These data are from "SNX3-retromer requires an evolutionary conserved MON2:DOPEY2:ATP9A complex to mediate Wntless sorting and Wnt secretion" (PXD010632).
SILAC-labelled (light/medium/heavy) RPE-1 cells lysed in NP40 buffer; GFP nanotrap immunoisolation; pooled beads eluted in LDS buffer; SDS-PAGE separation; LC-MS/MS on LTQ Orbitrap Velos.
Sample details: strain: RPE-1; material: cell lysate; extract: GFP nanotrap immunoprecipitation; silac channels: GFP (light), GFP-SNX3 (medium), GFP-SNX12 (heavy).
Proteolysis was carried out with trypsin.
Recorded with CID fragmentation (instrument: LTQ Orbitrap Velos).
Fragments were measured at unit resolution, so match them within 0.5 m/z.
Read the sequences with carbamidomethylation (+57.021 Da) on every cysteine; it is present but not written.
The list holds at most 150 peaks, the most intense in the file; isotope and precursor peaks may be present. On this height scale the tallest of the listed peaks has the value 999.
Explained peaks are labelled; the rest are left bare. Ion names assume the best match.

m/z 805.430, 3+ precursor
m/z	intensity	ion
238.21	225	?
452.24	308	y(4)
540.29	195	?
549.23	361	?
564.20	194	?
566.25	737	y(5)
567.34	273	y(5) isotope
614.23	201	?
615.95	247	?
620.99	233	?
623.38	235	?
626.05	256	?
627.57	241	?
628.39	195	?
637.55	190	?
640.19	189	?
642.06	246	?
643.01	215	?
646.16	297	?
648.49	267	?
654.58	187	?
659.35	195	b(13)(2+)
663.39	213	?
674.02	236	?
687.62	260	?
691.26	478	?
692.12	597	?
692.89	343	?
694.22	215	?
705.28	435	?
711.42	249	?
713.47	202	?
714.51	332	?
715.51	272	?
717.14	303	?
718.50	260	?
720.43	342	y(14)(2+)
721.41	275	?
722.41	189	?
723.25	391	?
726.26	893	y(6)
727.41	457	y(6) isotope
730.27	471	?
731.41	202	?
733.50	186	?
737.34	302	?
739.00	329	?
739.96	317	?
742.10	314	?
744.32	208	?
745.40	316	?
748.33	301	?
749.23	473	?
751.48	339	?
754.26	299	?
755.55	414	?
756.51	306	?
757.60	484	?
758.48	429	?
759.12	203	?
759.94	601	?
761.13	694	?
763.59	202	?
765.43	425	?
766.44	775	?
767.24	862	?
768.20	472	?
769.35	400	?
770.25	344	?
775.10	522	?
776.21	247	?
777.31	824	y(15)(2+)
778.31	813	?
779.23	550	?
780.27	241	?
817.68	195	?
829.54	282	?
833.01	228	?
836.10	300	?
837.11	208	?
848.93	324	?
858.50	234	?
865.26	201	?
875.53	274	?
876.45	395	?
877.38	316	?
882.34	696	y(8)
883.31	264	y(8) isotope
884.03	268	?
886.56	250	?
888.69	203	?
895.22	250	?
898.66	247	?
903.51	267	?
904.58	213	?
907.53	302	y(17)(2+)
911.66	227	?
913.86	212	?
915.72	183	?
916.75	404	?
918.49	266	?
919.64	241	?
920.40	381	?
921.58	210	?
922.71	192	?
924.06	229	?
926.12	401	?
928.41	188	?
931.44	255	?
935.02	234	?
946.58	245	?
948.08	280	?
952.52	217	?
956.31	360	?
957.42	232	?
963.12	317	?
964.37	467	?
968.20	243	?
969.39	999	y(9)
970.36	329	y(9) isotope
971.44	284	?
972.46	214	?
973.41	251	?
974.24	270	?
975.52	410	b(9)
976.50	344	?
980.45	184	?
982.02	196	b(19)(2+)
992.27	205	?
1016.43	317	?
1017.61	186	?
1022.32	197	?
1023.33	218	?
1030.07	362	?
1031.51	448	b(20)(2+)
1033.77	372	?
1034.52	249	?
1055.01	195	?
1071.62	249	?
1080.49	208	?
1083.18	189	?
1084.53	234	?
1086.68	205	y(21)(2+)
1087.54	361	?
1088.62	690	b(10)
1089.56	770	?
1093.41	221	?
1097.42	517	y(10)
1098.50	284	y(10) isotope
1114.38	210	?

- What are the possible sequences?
  ELSGTIK[+4.0251]EILGTAQSVGCNVDGR[+6.0201] - 0.99

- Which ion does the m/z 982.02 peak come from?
  The ion b(19)(2+) accounts for m/z 982.02: the first 19 residues (ELSGTIKEILGTAQSVGCN), charge 2+.

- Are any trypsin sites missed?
  No, none.

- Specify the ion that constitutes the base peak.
  m/z 969.39: y(9), the last 9 residues (SVGCNVDGR), charge 1+.